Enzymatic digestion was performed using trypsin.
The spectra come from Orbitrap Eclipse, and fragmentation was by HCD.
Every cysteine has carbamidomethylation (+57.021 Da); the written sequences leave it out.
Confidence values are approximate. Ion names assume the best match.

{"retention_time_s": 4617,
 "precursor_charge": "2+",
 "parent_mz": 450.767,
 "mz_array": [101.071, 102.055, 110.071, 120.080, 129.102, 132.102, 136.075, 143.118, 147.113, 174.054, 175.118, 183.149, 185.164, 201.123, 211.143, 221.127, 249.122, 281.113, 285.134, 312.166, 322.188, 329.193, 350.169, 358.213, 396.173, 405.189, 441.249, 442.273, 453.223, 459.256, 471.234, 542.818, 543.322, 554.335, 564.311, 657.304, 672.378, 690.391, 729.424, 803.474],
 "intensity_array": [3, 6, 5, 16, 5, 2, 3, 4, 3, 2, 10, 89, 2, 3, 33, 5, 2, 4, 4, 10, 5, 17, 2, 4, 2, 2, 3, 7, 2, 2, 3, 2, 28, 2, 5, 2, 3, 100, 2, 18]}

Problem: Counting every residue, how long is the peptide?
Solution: It has 8 residues.

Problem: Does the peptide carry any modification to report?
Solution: No, none to report.

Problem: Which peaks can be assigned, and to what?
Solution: y6 (690.391), a2 (183.149), b2 (211.143), y5 (543.322), y7 (803.474), y3 (329.193), immonium F (120.080), y3-NH3 (312.166), y1 (175.118), y4 (442.273), int. FT-CO (221.127), b3 (358.213), y6-H2O (672.378), b4-H2O (441.249), b4 (459.256), int. FT (249.122), b5-H2O (554.335)

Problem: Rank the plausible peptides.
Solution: PIFTIPGR - firm

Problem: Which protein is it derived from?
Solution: ATP-dependent RNA helicase DHX8 (LOC103158905, A0A9J7GID0), residues 745 to 752 (shared; other genes: 2).

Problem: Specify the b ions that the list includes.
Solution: b2, b3 and b4.

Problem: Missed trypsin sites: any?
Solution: None were missed.

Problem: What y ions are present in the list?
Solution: y1, y3, y4, y5, y6 and y7.